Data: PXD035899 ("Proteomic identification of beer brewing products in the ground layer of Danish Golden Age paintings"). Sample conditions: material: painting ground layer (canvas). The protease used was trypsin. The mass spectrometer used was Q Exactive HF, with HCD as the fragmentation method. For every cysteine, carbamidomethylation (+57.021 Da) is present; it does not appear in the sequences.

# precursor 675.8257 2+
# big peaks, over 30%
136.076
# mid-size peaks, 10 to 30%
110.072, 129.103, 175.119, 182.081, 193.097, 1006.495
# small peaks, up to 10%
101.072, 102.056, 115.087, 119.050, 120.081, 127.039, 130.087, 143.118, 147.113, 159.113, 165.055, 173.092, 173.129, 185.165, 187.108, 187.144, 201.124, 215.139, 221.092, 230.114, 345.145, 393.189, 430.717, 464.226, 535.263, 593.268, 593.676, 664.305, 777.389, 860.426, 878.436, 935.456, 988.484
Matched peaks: 182.08 -> y1; 345.15 -> y2; 393.19 -> b4; 464.23 -> b5; 535.26 -> b6; 664.31 -> b7; 777.39 -> b8; 878.44 -> b9; 1006.50 -> b11; 860.43 -> b9-H2O; 430.72 -> b9-H2O(2+); 988.48 -> b11-H2O; 173.09 -> internal TA; 187.14 -> internal LT-CO; 193.10 -> internal GY-CO; 215.14 -> internal LT; 221.09 -> internal GY; 230.11 -> internal TAG; 593.27 -> internal PSHAAE; 102.06 -> E immonium; 110.07 -> H immonium; 136.08 -> Y immonium
Top hit: APSHAAELTAGYY - 98%
Mods: none; Error: +8.6 ppm; Cleavages seen: 8 of 12; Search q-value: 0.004; Neutral mass: 1349.637 Da; Termini: one end was not made by the enzyme; Stretches of unproven order: A1-H4, A10-G11